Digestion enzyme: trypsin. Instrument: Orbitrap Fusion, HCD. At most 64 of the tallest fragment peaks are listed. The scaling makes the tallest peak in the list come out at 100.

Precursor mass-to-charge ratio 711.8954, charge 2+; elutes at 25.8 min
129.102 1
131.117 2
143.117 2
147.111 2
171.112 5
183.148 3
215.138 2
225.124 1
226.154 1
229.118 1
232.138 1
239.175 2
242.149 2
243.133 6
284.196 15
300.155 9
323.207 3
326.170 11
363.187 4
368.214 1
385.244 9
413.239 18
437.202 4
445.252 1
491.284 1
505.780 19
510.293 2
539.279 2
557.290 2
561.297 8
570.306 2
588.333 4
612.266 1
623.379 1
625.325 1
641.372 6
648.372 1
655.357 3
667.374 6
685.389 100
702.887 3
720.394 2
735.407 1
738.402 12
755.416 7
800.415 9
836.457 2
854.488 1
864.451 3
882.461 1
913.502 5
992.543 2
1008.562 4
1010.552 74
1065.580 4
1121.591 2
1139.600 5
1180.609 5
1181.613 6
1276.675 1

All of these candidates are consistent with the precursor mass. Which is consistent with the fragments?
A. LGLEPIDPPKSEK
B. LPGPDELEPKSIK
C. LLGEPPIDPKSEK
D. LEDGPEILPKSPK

A = LGLEPIDPPKSEK.

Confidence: 99%
Peak identities:
mz,ion
147.111,y1
363.187,y3
491.284,y4
588.333,y5
685.389,y6
800.415,y7
913.502,y8
1010.552,y9
505.780,y9++
1139.600,y10
570.306,y10++
655.357,y12++
171.112,b2
284.196,b3
413.239,b4
510.293,b5
623.379,b6
738.402,b7
1276.675,b12
129.102,y1-H2O
667.374,y6-H2O
992.543,y9-H2O
1121.591,y10-H2O
561.297,y10-H2O++
720.394,b7-H2O
143.117,a2
385.244,a4
702.887,precursor-H2O++
215.138,int. LE-CO
225.124,int. LE-H2O
226.154,int. PK
229.118,int. ID
243.133,int. LE
300.155,int. GLE
323.207,int. PPK
326.170,int. PID
539.279,int. PPKSE
648.372,int. PIDPPK